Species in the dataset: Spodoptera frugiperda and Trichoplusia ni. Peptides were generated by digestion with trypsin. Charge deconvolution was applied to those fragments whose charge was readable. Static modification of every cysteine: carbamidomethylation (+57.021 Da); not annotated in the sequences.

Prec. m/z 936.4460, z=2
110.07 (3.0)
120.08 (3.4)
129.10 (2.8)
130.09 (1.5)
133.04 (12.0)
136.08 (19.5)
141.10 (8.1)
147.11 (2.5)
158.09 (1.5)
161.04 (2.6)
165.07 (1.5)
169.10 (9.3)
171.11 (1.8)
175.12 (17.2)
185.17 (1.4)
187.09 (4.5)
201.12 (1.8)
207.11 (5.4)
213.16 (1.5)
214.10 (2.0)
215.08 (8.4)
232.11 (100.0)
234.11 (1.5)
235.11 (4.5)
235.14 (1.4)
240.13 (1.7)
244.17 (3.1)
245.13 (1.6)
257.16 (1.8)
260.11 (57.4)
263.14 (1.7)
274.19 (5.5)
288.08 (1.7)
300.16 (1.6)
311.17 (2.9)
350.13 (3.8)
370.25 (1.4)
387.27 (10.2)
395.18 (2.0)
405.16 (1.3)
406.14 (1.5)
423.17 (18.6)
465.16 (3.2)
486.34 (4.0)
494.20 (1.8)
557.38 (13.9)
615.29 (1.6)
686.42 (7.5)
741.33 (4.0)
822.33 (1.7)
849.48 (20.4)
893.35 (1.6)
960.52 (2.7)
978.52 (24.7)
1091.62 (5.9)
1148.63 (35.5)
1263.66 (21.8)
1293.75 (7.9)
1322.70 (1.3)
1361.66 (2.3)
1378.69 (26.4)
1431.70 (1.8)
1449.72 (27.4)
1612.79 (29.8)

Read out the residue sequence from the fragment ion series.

The precursor has m/z 936.4460 and charge 2+, which gives a neutral mass of 1870.877 Da.

y series, C-terminal end first, starting from the mass of water plus a proton (19.018):
y1 175.12: +156.10 = R
y2 274.19: +99.07 = V
y3 387.27: +113.08 = L/I
y4 486.34: +99.07 = V
y5 557.38: +71.04 = A
y6 686.42: +129.04 = E
y7 849.48: +163.06 = Y
y8 978.52: +129.04 = E
y9 1091.62: +113.10 = L/I
y10 1148.63: +57.01 = G
y11 1263.66: +115.03 = D
y12 1378.69: +115.03 = D
y13 1449.72: +71.03 = A
y14 1612.79: +163.07 = Y
Difference between MH+ and the last y ion: 259.09 = a gap (could be C(+57.02) + V, or M + Q, in either order)

Stepping through the b ions from the N-terminus, beginning from a proton (1.007):
b2 260.11: +259.10 = a gap (could be C(+57.02) + V, or M + Q, in either order)
b3 423.17: +163.06 = Y
b4 494.20: +71.03 = A

Putting the steps together: {259.10}YADDGLEYEAVLVR. This is not a full sequence. Any L could be I.

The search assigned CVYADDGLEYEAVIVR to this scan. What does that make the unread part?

259.10 = C(cam)V (calculated 259.099)
Its calculated mass is 1870.877 Da, and the precursor gives 1870.877.

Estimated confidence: secure
Ion assignments:
| m/z | ion |
|---|---|
| 133.04 | a1 |
| 136.08 | imm(Y) |
| 158.09 | y1-NH3 |
| 171.11 | internal GL |
| 175.12 | y1 |
| 185.17 | internal VI-CO |
| 207.11 | internal YA-CO |
| 213.16 | internal VI |
| 232.11 | a2 |
| 235.11 | internal YA |
| 235.14 | internal VY-CO |
| 257.16 | y2-NH3 |
| 260.11 | b2 |
| 263.14 | internal VY |
| 274.19 | y2 |
| 288.08 | internal DDG |
| 300.16 | internal GLE |
| 350.13 | internal YAD |
| 370.25 | y3-NH3 |
| 387.27 | y3 |
| 395.18 | a3 |
| 405.16 | b3-H2O |
| 423.17 | b3 |
| 465.16 | internal YADD |
| 486.34 | y4 |
| 494.20 | b4 |
| 557.38 | y5 |
| 686.42 | y6 |
| 849.48 | y7 |
| 960.52 | y8-H2O |
| 978.52 | y8 |
| 1091.62 | y9 |
| 1148.63 | y10 |
| 1263.66 | y11 |
| 1361.66 | y12-NH3 |
| 1378.69 | y12 |
| 1449.72 | y13 |
| 1612.79 | y14 |